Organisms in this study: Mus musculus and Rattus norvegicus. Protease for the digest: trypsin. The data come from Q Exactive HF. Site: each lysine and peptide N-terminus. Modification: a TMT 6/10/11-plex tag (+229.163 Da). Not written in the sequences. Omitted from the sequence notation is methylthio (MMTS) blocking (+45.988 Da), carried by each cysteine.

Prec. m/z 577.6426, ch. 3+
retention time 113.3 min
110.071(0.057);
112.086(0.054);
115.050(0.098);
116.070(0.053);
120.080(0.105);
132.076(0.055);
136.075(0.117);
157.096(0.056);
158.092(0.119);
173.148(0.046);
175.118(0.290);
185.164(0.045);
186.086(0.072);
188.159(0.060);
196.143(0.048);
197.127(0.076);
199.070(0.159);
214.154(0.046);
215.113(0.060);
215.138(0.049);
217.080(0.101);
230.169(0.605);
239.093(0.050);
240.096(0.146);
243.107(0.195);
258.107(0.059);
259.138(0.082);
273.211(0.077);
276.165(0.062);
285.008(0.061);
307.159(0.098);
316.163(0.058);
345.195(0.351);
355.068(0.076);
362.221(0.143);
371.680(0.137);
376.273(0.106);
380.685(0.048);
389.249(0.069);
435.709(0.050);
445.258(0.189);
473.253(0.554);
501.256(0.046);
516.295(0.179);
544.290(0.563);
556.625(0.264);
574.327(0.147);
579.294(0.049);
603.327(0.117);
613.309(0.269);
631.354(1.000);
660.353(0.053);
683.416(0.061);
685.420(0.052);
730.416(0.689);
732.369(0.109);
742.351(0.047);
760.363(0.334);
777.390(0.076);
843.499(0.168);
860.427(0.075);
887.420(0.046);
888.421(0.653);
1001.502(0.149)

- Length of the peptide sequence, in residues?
  The peptide has 14 residues.

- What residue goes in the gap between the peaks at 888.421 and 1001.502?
  The observed gap, 113.081, agrees with the residue mass of leucine or isoleucine (L/I), 113.084.

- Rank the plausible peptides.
  DQASEQLVGGQLTR (very high)

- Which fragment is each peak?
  {"immonium R-NH3": 112.086, "internal GG": 115.050, "internal VG": 157.096, "y1-NH3": 158.092, "y1": 175.118, "internal GQ": 186.086, "internal LT-H2O": 197.127, "internal SE-H2O": 199.070, "internal LT": 215.138, "internal SE": 217.080, "tag ion": 230.169, "internal EQ-H2O": 240.096, "internal GGQ": 243.107, "internal EQ": 258.107, "y2-NH3": 259.138, "y2": 276.165, "b1": 345.195, "y3": 389.249, "a2": 445.258, "b2": 473.253, "a3": 516.295, "b3": 544.290, "y5": 574.327, "b4-H2O": 613.309, "y6": 631.354, "y7": 730.416, "a5": 732.369, "b5-H2O": 742.351, "b5": 760.363, "y8": 843.499, "a6": 860.427, "b6": 888.421, "b7": 1001.502}